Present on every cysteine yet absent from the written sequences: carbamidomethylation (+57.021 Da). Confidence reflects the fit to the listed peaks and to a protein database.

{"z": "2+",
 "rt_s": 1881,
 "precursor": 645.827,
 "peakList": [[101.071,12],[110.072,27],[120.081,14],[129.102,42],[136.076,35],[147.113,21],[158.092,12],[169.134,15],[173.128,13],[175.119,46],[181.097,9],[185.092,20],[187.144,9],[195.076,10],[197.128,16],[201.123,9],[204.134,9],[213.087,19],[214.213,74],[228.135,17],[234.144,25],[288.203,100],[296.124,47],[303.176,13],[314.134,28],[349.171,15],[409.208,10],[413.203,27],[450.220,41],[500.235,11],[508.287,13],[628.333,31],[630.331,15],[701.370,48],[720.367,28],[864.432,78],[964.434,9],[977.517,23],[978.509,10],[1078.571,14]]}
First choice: DPTLYANNVQR 0.99
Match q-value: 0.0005 | Source protein: Lysophospholipid acyltransferase LPCAT4 (LPCAT4, Q643R3) | Position in protein: 281-291 | Organism: Homo sapiens | Neutral mass: 1289.639 Da | Stretches of unproven order: D1-P2, N7-V9
What each peak is:
  101.071 immonium Q
  136.076 immonium Y
  158.092 y1-NH3
  175.119 y1
  185.092 a2
  195.076 b2-H2O
  213.087 b2
  228.135 internal VQ
  296.124 b3-H2O
  303.176 y2
  314.134 b3
  409.208 b4-H2O
  630.331 y5
  701.370 y6
  864.432 y7
  977.517 y8
  1078.571 y9

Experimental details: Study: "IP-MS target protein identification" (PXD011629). Sample details: material: SDS-PAGE gel band of immunoprecipitate; treatment: immunoprecipitation with monoclonal antibody; extract: antibody pull-down, in-gel digest. Cleaved with trypsin. Fragmentation method: HCD.